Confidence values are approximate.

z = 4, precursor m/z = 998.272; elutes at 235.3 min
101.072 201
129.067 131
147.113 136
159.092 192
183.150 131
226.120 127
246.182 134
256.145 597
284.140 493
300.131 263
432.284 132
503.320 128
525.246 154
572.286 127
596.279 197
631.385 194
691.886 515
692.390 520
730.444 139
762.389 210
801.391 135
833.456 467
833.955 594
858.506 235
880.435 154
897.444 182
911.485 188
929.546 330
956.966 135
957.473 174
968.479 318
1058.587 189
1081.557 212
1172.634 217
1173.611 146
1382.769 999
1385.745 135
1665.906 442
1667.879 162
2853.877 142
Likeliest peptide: GAGNPQASTLALQSNITQC[Carbamidomethyl]LLGQPWPLNEAQVQASVVK isolated at M+1 0.65; or GAGNPQASTLALQSNITQC[Carbamidomethyl]LLGQ[Deamidated]PWPLNEAQVQASVVK 0.15; or something else 0.20
Neutral mass: 3989.059 Da (M+1 peak)
Identified fragments for the leading candidate: 101.072 a2+; 129.067 b2+; 147.113 y1+; 159.092 immonium W; 226.120 int PQ; 246.182 y2+; 256.145 int PW-CO; 284.140 int PW; 300.131 b4+; 432.284 y4+; 503.320 y5+; 525.246 b6+; 596.279 b7+; 631.385 y6+; 691.886 y13++; 692.390 y13++ isotope; 730.444 y7+; 833.456 y15++; 833.955 y15++ isotope; 858.506 y8+; 897.444 b10+; 929.546 y9+; 968.479 b11+; 1058.587 y10+; 1081.557 b12+; 1172.634 y11+; 1382.769 y13+; 1665.906 y15+

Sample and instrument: Organism of origin: Homo sapiens. Sample conditions: material: cell line; clinical group: cervical cancer; strain: ME180C13. Enzyme used for proteolysis: trypsin. The fragments were produced by HCD.